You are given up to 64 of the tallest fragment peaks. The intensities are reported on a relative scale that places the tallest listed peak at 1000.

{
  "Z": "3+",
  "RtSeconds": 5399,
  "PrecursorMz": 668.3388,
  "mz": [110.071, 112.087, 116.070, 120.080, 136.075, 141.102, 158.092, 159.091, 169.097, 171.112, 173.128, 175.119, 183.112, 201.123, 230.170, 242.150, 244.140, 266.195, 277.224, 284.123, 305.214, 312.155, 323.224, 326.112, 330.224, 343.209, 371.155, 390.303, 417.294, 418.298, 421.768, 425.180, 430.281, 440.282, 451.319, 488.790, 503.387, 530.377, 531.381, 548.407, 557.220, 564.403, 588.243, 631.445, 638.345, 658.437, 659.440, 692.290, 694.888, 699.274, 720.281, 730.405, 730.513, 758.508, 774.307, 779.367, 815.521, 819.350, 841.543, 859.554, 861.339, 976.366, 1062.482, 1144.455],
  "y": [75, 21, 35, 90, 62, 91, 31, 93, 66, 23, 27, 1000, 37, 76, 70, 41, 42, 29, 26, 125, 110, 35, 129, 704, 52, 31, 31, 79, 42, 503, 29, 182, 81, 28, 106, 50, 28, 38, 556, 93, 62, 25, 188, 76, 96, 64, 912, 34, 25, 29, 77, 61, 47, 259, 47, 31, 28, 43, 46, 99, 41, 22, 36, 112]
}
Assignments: 175.119: y1; 326.112: y2; 425.180: y3; 588.243: y4; 774.307: y6; 861.339: y7; 976.366: y8; 1144.455: y10; 418.298: b1; 531.381: b2; 659.440: b3; 758.508: b4; 859.554: b5; 158.092: y1-NH3; 699.274: y5-H2O; 841.543: b5-H2O; 390.303: a1; 503.387: a2; 631.445: a3; 730.513: a4; 141.102: PA-CO internal; 169.097: PA internal; 173.128: VT-CO internal; 183.112: VT-H2O internal; 201.123: VT internal; 242.150: LQ internal; 284.123: PAD internal; 371.155: PADS internal; 557.220: PADSGE internal; 112.087: immonium R-NH3; 136.075: immonium Y; 305.214: cleaved tag
Match: [+304.2071]-LLQVTPADSGEYVC[+47.9847]R - 90%
Modified residues: a TMTpro tag on the N-terminus and trioxidation on C14; Monoisotopic mass: 2002.0002 Da; Precursor error: -2.8 ppm; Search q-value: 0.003; Protein's organism: Homo sapiens; Order not shown by the fragments: P6-A7, G10-E11

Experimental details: Organism: Homo sapiens. The digestion used trypsin. Fragmentation: HCD; instrument: Orbitrap Exploris 480.